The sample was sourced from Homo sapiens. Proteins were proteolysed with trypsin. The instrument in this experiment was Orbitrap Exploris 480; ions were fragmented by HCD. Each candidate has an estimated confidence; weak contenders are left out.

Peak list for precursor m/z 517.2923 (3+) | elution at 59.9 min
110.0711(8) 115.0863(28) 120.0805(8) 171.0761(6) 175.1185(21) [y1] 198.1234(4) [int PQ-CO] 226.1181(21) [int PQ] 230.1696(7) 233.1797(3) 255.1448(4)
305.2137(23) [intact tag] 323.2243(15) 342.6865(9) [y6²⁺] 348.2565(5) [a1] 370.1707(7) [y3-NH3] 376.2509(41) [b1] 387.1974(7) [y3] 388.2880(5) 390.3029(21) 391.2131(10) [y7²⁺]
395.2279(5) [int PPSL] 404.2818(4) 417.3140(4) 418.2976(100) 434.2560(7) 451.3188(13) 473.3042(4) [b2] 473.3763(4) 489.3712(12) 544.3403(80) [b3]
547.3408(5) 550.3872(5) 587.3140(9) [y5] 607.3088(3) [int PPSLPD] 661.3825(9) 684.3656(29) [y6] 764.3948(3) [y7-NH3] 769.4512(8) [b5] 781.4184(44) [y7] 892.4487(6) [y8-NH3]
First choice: (+304.21)-APAPQPPSLPDR
How sure: 99%
Elemental formula: C63[13C]7H113N17[15N]2O20
Theoretical neutral mass: 1548.8585 Da
Error: -2.2 ppm
Backbone bonds with an ion: 8 of 11
From protein: Synaptopodin (SYNPO, Q8N3V7)
Protein positions: 513-524
Organism: Homo sapiens